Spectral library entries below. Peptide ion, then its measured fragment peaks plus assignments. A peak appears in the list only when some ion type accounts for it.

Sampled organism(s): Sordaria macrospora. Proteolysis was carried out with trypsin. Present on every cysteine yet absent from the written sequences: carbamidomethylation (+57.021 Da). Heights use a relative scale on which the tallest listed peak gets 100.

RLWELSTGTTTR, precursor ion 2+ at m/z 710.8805
-----
702.366:100 = parent-NH3(2+)
175.119:54 = y1
1264.643:50 = y11
1151.563:40 = y10
701.878:33 = parent-H2O(2+)
836.443:28 = y8
585.317:27 = b4
157.108:21 = y1-H2O
723.364:20 = y7
112.086:19 = imm R-NH3
1246.630:19 = b11
698.399:16 = b5
1218.646:11 = a11
1044.546:11 = b9
1145.589:10 = b10
259.139:10 = y2-NH3
1127.575:10 = b10-H2O
943.498:8 = b8
965.492:8 = y9
360.187:7 = y3-NH3
158.092:7 = y1-NH3
253.166:6 = b2-NH3
276.165:6 = y2
886.467:6 = b7
568.287:6 = b4-NH3
636.323:5 = y6
681.368:5 = b5-NH3
270.192:4 = b2
-----
How sure: very high, 99%

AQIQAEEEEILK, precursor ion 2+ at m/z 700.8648
-----
200.102:100 = b2
960.482:60 = y8
1201.630:39 = y10
1088.547:27 = y9
183.076:26 = b2-NH3
889.453:20 = y7
129.102:17 = y1-H2O
1071.525:15 = y9-NH3
313.187:14 = b3
760.413:13 = y6
147.113:12 = y1
242.149:12 = int QI
631.364:8 = y5
260.197:6 = y2
130.086:6 = y1-NH3
259.093:5 = int EE
502.323:5 = y4
101.069:5 = imm Q
388.135:5 = int EEE
102.055:3 = imm E
871.432:3 = y7-H2O
-----
How sure: very high, 99%